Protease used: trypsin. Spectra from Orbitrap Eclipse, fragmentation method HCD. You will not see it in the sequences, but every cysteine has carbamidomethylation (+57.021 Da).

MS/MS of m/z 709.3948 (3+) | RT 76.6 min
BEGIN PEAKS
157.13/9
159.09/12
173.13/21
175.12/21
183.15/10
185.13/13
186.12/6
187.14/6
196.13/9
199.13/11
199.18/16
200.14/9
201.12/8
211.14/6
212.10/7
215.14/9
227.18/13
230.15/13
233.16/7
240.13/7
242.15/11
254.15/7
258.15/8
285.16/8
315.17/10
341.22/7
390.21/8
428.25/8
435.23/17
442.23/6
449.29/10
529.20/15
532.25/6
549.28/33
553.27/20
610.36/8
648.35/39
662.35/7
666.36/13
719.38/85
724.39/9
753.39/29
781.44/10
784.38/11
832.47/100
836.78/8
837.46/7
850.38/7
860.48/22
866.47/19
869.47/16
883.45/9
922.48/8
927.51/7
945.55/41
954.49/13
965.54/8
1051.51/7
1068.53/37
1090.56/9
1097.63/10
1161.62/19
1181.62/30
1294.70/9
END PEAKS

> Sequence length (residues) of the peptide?
The peptide has 18 residues.

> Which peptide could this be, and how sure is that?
{"DKIYTYVANILIAVNPYR": "99%"}

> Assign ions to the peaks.
175.12 y1 +R, 435.23 y3 +PY, 549.28 y4 +N, 648.35 y5 +V, 719.38 y6 +A, 832.47 y7 +I, 945.55 y8 +L, 784.38 b6, 883.45 b7 +V, 442.23 b7^2, 954.49 b8 +A, 1068.53 b9 +N, 1181.62 b10 +I, 1294.70 b11 +L, 532.25 y4-NH3, 1051.51 b9-NH3, 837.46 b15-H2O^2, 157.13 internal-IA-CO, 185.13 internal-IA, 199.18 internal-IL-CO, 212.10 internal-NP, 227.18 internal-IL, 285.16 internal-VAN, 341.22 internal-NIL

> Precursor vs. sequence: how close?
Calculated m/z 709.3930 implies an error of +2.5 ppm.

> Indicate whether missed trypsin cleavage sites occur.
It contains 1, located after K2.